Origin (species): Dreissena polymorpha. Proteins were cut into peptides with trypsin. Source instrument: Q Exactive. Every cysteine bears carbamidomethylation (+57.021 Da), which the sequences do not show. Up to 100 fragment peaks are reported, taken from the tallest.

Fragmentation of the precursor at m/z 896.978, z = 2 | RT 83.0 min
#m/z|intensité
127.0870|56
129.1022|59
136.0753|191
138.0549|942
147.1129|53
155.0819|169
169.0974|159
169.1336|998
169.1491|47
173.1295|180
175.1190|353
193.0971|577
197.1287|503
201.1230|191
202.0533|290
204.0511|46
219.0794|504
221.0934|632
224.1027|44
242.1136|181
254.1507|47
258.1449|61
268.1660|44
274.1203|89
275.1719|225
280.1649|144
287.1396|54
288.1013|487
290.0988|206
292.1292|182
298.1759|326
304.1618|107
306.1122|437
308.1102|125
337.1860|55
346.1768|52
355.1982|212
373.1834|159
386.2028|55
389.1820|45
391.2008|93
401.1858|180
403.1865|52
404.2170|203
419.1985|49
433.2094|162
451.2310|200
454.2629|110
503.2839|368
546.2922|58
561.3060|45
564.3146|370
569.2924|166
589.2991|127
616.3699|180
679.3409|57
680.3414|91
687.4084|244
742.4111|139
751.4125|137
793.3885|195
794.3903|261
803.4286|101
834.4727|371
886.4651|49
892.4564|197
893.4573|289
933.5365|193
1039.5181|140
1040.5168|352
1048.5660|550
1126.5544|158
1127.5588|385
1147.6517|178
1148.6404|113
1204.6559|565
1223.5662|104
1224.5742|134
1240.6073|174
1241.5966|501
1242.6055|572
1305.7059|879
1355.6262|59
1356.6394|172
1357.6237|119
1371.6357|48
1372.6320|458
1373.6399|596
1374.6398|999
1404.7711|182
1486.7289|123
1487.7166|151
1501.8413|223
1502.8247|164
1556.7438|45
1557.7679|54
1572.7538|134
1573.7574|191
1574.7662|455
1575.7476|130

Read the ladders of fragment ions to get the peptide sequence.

Since the precursor at m/z 896.978 has charge 2+, its neutral mass is 1791.941 Da.

The y series goes from the C-terminus, and its starting value is water plus a proton (19.018):
y1 147.1129: +128.0951 = K
y ion 275.1719: +128.0590 = a gap that could be Q, or A + G
y ion 404.2170: +129.0451 = E
y ion 503.2839: +99.0669 = V
y ion 616.3699: +113.0860 = L/I
y ion 687.4084: +71.0385 = A
y ion 834.4727: +147.0643 = F
y ion 933.5365: +99.0638 = V
y ion 1048.5660: +115.0295 = D
y ion 1147.6517: +99.0857 = V
y ion 1204.6559: +57.0042 = G
y ion 1305.7059: +101.0500 = T
y ion 1404.7711: +99.0652 = V
y ion 1501.8413: +97.0702 = P
The last y ion falls 291.11 short of MH+, which corresponds to a gap that could be Q + Y

Starting from a proton (1.007), the b series reads from the N-terminus:
b2 221.0934: +220.0861 = a gap that could be G + Y
b3 292.1292: +71.0358 = A
b4 389.1820: +97.0528 = P
b6 589.2991: +200.1171 = a gap that could be L/I + S, or T + V

Reading, N- to C-terminus: [220.0861 Da]APVTGVDVFALVE[128.0590 Da]K (unresolved stretches are given as masses). L is written for L/I.

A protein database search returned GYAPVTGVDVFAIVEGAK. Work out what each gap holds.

GY weighs 220.085, for the gap of 220.0861.
GA weighs 128.059, for the gap of 128.0590.
Total: 1791.941 Da calculated, 1791.941 Da from the precursor.

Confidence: 0.99
What each peak is: 1305.71 [y13], 221.09 [b2], 193.10 [a2], 1204.66 [y12], 1048.57 [y10], 834.47 [y8], 503.28 [y5], 298.18 [int(PVT)], 687.41 [y7], 275.17 [y3], 1501.84 [y15], 355.20 [int(PVTG)], 404.22 [y4], 933.54 [y9], 201.12 [y2-NH3], 136.08 [Y immonium], 1404.77 [y14], 292.13 [b3], 616.37 [y6], 1147.65 [y11], 569.29 [int(PVTGVD)], 433.21 [int(DVFA)], 280.16 [int(PVT-H2O)], 742.41 [y15-H2O(2+)], 751.41 [y15(2+)], 589.30 [b6], 454.26 [int(PVTGV)], 274.12 [b3-H2O], 258.14 [y3-NH3], 129.10 [y1-H2O], 386.20 [y4-H2O], 147.11 [y1], 389.18 [b4], 561.31 [a6], 268.17 [int(APV)]
Likely co-fragmented peptide: AM(ox)SIMNSFVNDIFER, 2+, precursor 895.42. Ions: 175.12 [y1], 219.08 [b2], 304.16 [y2], 306.11 [b3], 419.20 [b4], 451.23 [y3], 564.31 [y4], 679.34 [y5], 793.39 [y6], 892.46 [y7], 1039.52 [y8], 1126.55 [y9], 1371.64 [y11]